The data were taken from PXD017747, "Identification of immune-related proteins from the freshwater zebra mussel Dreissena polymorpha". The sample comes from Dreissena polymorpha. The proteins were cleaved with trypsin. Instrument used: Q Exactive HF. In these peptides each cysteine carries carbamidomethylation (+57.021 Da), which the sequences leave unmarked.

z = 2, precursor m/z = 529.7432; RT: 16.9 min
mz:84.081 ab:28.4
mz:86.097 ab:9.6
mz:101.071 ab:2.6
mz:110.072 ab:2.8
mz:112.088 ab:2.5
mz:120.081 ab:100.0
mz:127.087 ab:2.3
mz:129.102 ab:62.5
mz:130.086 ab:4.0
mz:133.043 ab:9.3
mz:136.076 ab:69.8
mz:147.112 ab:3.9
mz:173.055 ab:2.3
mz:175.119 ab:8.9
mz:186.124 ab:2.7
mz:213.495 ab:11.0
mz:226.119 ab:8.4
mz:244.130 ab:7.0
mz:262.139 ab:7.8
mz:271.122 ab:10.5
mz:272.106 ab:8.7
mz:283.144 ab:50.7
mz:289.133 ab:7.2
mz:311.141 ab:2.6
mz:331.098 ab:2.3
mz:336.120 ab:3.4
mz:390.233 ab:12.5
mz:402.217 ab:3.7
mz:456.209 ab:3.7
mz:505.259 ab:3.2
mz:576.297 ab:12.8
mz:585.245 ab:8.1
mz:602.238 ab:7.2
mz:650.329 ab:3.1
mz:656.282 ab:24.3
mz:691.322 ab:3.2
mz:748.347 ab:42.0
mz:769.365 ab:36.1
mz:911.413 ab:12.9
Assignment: FYGDADKDK (99%)
Theoretical neutral mass: 1057.4716 Da | Precursor mass error: +0.2 ppm | Cleavages seen: 8 of 8 | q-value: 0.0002 | Protein's organism: Dreissena polymorpha | Measured neutral mass: 1057.472 Da | Residues whose order the peaks leave open: none
Explained peaks:
  84.081 Imm-K-NH3
  120.081 Imm-F
  129.102 y1-H2O
  130.086 y1-NH3
  136.076 Imm-Y
  147.112 y1
  173.055 int(GD)
  244.130 y2-H2O
  262.139 y2
  283.144 a2
  311.141 b2
  336.120 int(YGD)
  390.233 y3
  456.209 y8^2+
  505.259 y4
  576.297 y5
  691.322 y6
  748.347 y7
  911.413 y8